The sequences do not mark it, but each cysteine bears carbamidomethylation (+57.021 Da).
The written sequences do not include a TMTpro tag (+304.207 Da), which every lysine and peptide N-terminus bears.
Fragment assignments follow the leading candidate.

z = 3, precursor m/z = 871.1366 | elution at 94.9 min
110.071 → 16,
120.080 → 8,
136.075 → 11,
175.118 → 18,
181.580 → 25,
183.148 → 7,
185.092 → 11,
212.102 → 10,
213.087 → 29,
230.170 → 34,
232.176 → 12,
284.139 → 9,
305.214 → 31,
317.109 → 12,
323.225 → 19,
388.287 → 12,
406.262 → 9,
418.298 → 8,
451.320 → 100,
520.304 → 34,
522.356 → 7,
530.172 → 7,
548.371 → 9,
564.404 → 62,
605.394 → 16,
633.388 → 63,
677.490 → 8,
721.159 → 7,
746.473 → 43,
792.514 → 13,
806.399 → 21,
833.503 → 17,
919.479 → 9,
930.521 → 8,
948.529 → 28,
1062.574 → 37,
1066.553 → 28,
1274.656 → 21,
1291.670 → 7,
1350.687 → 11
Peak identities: 451.320 = y1 | 564.404 = y2 | 677.490 = y3 | 792.514 = y4 | 520.304 = b2 | 633.388 = b3 | 746.473 = b4 | 833.503 = b5 | 948.529 = b6 | 1062.574 = b7 | 1274.656 = b9 | 930.521 = b6-H2O | 605.394 = a3 | 185.092 = PD-CO internal | 212.102 = NP internal | 213.087 = PD internal | 317.109 = SDN internal | 305.214 = cleaved tag
Candidate peptides: {"SQILSDNPDISDETDIIK": "99%"}
Calculated monoisotopic mass: 2610.3885 Da; Explained intensity: 65%; Bonds covered: 11 of 17; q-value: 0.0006; Protein: WD repeat and HMG-box DNA-binding protein 1 (Wdhd1, P59328); Location: 1020-1037; Measured neutral mass: 2610.388 Da; Order not shown by the fragments: S1-Q2, P8-D9, I10-T14

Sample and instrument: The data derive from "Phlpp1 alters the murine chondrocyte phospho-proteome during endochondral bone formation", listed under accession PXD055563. The sample was taken from Mus musculus. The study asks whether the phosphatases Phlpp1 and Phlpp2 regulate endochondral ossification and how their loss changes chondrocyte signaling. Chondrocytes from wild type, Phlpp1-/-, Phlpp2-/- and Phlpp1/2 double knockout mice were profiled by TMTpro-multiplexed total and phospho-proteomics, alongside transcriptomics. Conditions of this sample: material: chondrocytes; extract: total protein (unenriched); fraction: 05. The protein sample was treated with trypsin for digestion. What were the spectra measured on? Orbitrap Fusion Lumos.